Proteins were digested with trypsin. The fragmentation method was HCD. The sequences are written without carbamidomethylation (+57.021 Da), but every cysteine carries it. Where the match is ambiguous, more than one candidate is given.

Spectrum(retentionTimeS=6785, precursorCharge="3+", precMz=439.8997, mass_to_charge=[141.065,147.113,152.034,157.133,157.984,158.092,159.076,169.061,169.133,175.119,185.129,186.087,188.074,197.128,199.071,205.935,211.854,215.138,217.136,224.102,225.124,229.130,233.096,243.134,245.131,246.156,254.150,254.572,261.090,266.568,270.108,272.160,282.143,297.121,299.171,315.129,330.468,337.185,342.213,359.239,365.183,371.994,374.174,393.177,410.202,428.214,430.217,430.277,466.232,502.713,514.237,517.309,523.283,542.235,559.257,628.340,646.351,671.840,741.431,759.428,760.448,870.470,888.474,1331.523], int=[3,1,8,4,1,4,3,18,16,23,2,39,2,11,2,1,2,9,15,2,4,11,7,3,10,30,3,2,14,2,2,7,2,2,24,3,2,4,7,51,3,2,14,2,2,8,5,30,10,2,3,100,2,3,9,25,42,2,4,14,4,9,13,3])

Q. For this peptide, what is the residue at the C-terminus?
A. Arginine, R.

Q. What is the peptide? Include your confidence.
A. GQLMEIESALAR
Confidence: 0.99
Competing matches: -

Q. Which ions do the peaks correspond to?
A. y1 (175.119), y2 (246.156), y3 (359.239), y4 (430.277), y5 (517.309), y6 (646.351), y7 (759.428), y8 (888.474), b2 (186.087), b3 (299.171), b5 (559.257), y2-NH3 (229.130), y3-NH3 (342.213), y6-H2O (628.340), y7-H2O (741.431), y8-H2O (870.470), b2-NH3 (169.061), b3-NH3 (282.143), a2 (158.092), internal SA-H2O (141.065), internal AL-CO (157.133), internal SA (159.076), internal AL (185.129), internal EI-CO (215.138), internal LM-CO (217.136), internal EI-H2O (225.124), internal ME-CO (233.096), internal EI (243.134), internal LM (245.131), internal SAL-H2O (254.150), internal ME (261.090), internal SAL (272.160), internal LME (374.174)

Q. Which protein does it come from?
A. Molecular chaperone DnaK (B9G79_01900, A0A1Z3N4K2, Bdellovibrio bacteriovorus), residues 65 to 76.

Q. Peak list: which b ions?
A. b2, b3 and b5.

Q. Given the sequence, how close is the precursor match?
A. Since the calculated m/z is 439.8992, the error works out to +1.1 ppm.

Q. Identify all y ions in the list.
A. y1, y2, y3, y4, y5, y6, y7 and y8.